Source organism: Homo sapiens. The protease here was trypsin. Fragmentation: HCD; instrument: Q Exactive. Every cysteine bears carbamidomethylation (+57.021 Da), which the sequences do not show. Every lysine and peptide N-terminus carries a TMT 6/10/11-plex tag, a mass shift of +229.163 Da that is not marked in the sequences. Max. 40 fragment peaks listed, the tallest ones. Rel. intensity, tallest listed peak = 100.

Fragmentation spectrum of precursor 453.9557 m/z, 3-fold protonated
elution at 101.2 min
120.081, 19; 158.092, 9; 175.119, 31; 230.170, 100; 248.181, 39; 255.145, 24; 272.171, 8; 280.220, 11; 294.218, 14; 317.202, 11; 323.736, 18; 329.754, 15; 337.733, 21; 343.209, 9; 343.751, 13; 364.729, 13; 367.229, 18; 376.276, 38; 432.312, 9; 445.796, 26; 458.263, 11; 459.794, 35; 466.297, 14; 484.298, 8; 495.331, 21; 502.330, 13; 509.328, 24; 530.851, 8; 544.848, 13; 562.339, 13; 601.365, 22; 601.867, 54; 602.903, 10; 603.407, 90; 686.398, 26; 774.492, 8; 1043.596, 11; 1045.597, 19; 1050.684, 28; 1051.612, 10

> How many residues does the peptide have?
8 residues in total.

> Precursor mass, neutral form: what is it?
Neutral mass = 3 × (m/z − 1.00728) = 1358.845 Da.

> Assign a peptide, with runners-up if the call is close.
SKPFVAPR - 99%

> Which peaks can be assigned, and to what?
175.119: y1 | 272.171: y2 | 343.209: y3 | 686.398: y6 | 317.202: b1 | 337.733: b2^2 | 459.794: b4^2 | 509.328: b5^2 | 544.848: b6^2 | 158.092: y1-NH3 | 255.145: y2-NH3 | 120.081: Imm-F | 230.170: intact tag

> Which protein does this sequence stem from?
HEAT repeat-containing protein 5B (HEATR5B, Q9P2D3), residues 1237 to 1244.

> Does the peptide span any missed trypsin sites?
No missed cleavages.